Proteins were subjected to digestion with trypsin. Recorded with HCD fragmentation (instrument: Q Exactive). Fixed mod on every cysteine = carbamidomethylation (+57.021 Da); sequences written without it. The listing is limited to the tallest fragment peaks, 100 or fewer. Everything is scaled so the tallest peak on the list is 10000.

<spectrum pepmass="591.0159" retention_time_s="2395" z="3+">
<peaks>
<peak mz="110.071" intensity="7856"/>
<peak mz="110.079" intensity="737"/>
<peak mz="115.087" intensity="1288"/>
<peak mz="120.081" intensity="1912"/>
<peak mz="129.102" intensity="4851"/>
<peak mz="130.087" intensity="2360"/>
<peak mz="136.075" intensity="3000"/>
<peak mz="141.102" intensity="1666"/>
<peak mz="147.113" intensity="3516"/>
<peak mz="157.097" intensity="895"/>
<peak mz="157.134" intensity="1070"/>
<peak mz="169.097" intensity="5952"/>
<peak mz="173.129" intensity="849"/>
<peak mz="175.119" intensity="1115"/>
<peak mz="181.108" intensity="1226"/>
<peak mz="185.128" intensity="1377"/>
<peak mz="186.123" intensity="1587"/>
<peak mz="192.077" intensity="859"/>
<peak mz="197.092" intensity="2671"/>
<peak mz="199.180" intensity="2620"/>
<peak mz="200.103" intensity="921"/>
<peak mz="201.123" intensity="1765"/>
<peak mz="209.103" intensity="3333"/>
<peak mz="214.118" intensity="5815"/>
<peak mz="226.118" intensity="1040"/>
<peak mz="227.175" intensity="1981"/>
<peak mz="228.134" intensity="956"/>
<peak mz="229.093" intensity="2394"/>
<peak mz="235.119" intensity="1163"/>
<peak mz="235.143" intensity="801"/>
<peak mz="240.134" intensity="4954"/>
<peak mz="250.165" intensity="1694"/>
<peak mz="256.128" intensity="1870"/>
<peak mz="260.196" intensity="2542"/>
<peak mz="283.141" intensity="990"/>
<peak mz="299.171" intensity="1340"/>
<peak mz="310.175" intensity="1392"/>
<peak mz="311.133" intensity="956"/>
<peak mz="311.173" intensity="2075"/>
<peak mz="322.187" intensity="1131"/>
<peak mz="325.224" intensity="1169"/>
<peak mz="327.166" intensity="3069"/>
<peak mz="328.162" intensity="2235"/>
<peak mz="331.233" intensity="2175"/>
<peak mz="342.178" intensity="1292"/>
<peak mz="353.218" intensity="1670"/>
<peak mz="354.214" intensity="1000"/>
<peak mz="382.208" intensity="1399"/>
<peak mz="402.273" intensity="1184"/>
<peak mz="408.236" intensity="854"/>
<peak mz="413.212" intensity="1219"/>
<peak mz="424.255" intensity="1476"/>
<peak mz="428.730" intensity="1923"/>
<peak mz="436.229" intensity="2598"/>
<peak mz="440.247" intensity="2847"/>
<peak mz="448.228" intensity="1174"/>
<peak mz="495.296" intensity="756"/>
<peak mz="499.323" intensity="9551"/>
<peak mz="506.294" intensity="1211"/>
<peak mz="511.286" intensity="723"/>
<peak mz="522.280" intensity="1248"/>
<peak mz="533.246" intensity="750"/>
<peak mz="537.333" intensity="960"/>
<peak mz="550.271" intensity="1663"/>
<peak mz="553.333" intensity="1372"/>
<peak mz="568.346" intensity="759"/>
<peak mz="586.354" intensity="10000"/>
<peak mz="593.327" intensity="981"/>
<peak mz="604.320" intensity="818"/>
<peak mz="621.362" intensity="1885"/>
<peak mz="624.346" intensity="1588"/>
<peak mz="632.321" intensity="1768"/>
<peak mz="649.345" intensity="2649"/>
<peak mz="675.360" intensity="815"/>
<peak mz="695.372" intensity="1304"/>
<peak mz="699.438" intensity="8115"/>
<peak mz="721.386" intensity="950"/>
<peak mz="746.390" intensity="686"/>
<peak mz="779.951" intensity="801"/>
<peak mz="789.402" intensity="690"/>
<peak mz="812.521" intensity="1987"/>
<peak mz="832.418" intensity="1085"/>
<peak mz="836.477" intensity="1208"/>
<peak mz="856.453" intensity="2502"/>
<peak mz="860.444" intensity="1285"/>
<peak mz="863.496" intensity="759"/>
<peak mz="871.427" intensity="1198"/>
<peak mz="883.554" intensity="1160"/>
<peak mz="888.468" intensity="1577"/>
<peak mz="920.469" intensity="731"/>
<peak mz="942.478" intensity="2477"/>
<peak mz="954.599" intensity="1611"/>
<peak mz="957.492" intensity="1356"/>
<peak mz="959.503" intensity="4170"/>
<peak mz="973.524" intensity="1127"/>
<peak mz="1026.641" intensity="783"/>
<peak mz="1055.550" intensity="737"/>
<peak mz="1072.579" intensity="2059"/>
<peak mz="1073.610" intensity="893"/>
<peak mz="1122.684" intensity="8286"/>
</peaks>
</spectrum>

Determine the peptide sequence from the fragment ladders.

In neutral form, the 3+ precursor at m/z 591.0159 has a mass of 1770.026 Da.

Reading the y ions from the C-terminus, with water plus a proton (19.018) as the start:
y1 147.113: +128.095 = K
y2 260.196: +113.083 = L/I
y3 331.233: +71.037 = A
y4 402.273: +71.040 = A
y5 499.323: +97.050 = P
y6 586.354: +87.031 = S
y7 699.438: +113.084 = L/I
y8 812.521: +113.083 = L/I
y9 883.554: +71.033 = A
y10 954.599: +71.045 = A
y12 1122.684: +168.085 = tentatively A + P, order unknown
From the last y ion to the intact peptide (MH+): 648.35 = an open gap

b ladder as read from the N-terminus, with a proton (1.007) as the base:
b2 214.118: +213.111 = tentatively G + R, or N + V, order unknown
b3 328.162: +114.044 = N
b? 649.345: +321.183 = an open gap
b? 746.390: +97.045 = P
b? 888.468: +142.078 = tentatively A + A
b? 959.503: +71.035 = A
b? 1072.579: +113.076 = L/I

Across the two ladders, b 746.390 to the complement of y 954.599: 71.05 = A

Together the steps give [213.111 Da]N[321.183 Da]PAAALLSPAALK, with each open stretch written as its mass. L = Leu or Ile.

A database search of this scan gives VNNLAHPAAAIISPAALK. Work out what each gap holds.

VN accounts for the 213.111 gap (calc. 213.111).
LAH accounts for the 321.183 gap (calc. 321.180).
Calculated mass 1770.015 Da; observed 1770.026 Da.

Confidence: near certain
Assignments:
imm H	110.071
y1-H2O	129.102
y1-NH3	130.087
int. PA-CO	141.102
y1	147.113
int. LA-CO	157.134
int. PA	169.097
int. IS-CO	173.129
int. AH-CO	181.108
int. LA	185.128
a2	186.123
b2-NH3	197.092
int. II-CO	199.180
int. IS	201.123
int. AH	209.103
b2	214.118
int. II	227.175
int. NL	228.134
int. NN	229.093
int. HP	235.119
int. PAA	240.134
y5++	250.165
int. SPA	256.128
y2	260.196
int. NLA	299.171
b3-NH3	311.133
int. PAAA	311.173
int. LAH	322.187
int. SPAA	327.166
b3	328.162
y3	331.233
int. NNL	342.178
int. PAAL	353.218
y4	402.273
int. NNLA	413.212
int. PAAAI	424.255
int. NLAH	436.229
y5	499.323
y12-NH3++	553.333
y6-H2O	568.346
y6	586.354
b6	649.345
y7	699.438
b7	746.390
y8	812.521
y17++	836.477
y9	883.554
b9	888.468
b10-NH3	942.478
y10	954.599
b10	959.503
b11	1072.579
y12	1122.684